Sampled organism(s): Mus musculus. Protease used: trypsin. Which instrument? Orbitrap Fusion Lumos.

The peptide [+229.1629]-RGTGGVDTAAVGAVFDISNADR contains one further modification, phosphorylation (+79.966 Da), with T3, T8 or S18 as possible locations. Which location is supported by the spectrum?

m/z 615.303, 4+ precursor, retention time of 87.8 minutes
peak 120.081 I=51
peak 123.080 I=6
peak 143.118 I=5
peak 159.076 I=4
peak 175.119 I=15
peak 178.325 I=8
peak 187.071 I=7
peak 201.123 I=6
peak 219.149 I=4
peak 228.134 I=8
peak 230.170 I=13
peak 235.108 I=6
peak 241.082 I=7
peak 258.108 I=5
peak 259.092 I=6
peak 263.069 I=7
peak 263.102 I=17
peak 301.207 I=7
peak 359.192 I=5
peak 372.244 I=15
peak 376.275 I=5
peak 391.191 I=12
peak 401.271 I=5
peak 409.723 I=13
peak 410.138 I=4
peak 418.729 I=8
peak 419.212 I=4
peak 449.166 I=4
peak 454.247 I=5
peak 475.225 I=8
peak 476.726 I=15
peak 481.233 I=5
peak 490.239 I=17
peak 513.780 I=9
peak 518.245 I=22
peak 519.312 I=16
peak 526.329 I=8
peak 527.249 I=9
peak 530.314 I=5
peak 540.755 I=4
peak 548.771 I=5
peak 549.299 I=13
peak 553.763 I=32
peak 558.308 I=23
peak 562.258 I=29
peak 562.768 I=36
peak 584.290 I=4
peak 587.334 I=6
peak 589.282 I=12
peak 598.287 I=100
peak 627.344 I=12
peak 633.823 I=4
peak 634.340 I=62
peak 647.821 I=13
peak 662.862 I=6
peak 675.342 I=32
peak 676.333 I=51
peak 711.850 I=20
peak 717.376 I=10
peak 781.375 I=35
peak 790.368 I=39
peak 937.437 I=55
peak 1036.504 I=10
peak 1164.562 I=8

The observation of b6²⁺ at 419.212 and b7²⁺ at 476.726 is consistent with T3 and inconsistent with T8. Localization to T3 is in line with b10²⁺ at 598.287, b12²⁺ at 676.333 and y8 at 937.437; localization to S18 is not. With the modification at T3, the peptide reads [+229.1629]-RGT[+79.9663]GGVDTAAVGAVFDISNADR.

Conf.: 0.95
What each peak is: 175.119 [y1]; 475.225 [y4]; 562.258 [y5]; 675.342 [y6]; 790.368 [y7]; 937.437 [y8]; 1036.504 [y9]; 1164.562 [y11]; 419.212 [b6²⁺]; 476.726 [b7²⁺]; 527.249 [b8²⁺]; 562.768 [b9²⁺]; 598.287 [b10²⁺]; 647.821 [b11²⁺]; 676.333 [b12²⁺]; 711.850 [b13²⁺]; 526.329 [b3-H3PO4]; 518.245 [b8-H2O²⁺]; 513.780 [b9-H3PO4²⁺]; 553.763 [b9-H2O²⁺]; 549.299 [b10-H3PO4²⁺]; 589.282 [b10-H2O²⁺]; 627.344 [b12-H3PO4²⁺]; 662.862 [b13-H3PO4²⁺]; 159.076 [internal-AD-CO]; 187.071 [internal-AD]; 201.123 [internal-IS]; 228.134 [internal-AVG]; 235.108 [internal-FD-CO]; 263.102 [internal-FD]; 120.081 [imm. F]; 230.170 [intact tag]